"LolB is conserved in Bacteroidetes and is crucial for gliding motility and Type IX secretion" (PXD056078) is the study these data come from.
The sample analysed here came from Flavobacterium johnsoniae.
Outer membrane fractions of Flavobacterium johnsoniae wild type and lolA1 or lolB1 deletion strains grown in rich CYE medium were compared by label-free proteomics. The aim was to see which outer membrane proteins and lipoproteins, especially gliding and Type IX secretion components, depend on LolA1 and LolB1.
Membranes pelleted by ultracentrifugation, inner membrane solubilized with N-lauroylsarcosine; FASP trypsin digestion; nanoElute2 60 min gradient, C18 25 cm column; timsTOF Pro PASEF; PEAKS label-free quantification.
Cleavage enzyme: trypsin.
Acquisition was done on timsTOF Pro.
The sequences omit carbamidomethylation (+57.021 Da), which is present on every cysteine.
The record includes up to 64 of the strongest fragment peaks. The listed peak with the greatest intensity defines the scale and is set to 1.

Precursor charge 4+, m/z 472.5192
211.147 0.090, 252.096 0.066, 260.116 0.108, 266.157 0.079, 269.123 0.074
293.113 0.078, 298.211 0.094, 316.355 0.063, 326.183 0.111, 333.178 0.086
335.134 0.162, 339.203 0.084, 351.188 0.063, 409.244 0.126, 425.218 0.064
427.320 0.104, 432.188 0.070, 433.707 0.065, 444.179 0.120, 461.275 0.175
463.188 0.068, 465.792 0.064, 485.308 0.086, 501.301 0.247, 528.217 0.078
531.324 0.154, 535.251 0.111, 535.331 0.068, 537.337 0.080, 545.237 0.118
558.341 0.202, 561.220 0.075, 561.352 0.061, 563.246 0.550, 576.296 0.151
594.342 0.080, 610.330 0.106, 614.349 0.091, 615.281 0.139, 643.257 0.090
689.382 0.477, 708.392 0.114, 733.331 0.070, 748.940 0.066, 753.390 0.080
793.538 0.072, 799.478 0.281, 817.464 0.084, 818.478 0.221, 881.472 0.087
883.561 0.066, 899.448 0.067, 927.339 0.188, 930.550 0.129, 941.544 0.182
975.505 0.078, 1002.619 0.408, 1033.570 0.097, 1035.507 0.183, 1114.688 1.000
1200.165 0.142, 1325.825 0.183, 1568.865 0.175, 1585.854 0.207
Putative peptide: VEYGNPIIAIKIDKEGK
Certainty: 99%
Modified residues: none
Elemental formula: C86H143N21O26
Calculated mass: 1886.0513 Da
Precursor error: -1.9 ppm
Backbone bonds with an ion: 9 of 16
Protein's organism: Flavobacterium johnsoniae
Precursor neutral mass: 1886.048 Da
Residues the ladder does not order: V1-N5, P6-I7, E15-K17
Marked peaks:
| m/z | ion |
|---|---|
| 1114.69 | y10 |
| 563.25 | b5 |
| 689.38 | y6 |
| 799.48 | y7-H2O |
| 501.30 | y9^2+ |
| 461.28 | y4 |
| 335.13 | int. YGN |
| 576.30 | y5 |
| 930.55 | y8 |
| 409.24 | y7^2+ |
| 545.24 | b5-H2O |
| 535.25 | a5 |
| 298.21 | int. IIA |
| 333.18 | y3 |
| 485.31 | int. KIDK |
| 817.46 | y7 |
| 269.12 | int. GNP |
| 432.19 | int. YGNP |
| 465.79 | y8^2+ |